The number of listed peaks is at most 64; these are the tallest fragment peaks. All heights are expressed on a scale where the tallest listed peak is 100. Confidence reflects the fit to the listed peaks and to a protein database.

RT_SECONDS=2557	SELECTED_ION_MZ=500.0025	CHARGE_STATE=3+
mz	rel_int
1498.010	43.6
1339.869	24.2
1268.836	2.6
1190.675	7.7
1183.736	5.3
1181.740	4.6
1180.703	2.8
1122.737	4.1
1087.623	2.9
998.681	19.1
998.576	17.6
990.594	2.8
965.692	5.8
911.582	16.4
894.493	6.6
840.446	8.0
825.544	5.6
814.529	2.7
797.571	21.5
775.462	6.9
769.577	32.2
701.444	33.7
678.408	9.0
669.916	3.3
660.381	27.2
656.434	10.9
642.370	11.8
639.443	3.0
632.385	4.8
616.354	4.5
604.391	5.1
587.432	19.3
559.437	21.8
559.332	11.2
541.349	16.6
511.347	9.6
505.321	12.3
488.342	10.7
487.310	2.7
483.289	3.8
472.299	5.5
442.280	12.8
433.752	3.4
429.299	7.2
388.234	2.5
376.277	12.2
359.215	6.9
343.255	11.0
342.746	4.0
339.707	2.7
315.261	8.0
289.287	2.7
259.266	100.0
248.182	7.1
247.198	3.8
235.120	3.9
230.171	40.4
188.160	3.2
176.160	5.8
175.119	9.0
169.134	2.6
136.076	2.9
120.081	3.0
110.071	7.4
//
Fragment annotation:
y_1 +K[TMT6plex] 376.277
y_2 +E 505.321
y_3 +V 604.391
y_4 +P 701.444
y_5 +L 814.529
y_6 +P 911.582
b_1 +[TMT6plex]-K[TMT6plex] 587.432
b_2++ +P 342.746
b_3 +L 797.571
b_6 +PVE 1122.737
y_2-H2O 487.310
b_5-H2O++ 488.342
a_1 559.437
a_3 769.577
precursor 1498.010
intact tag 230.171
Proposed peptide: [TMT6plex]-K[TMT6plex]PLPVEK[TMT6plex] (near certain)
Molecular formula: C62[13C]12H127N12[15N]3O16
Monoisotopic mass: 1496.9899 Da
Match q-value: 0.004
Protein match: ATP synthase subunit alpha (atpA, P37808)
Location: 426-432
Protein's organism: Bacillus subtilis
Measured neutral mass: 1496.986 Da
Order not shown by the fragments: none

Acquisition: The sample comes from Bacillus subtilis PY79. Recorded for this sample: strain: PY79; material: mature spores; extract: high pH reversed-phase peptide fraction; fraction: 6. The peptides result from digestion with trypsin. Tandem mass spectra were obtained on Orbitrap Fusion.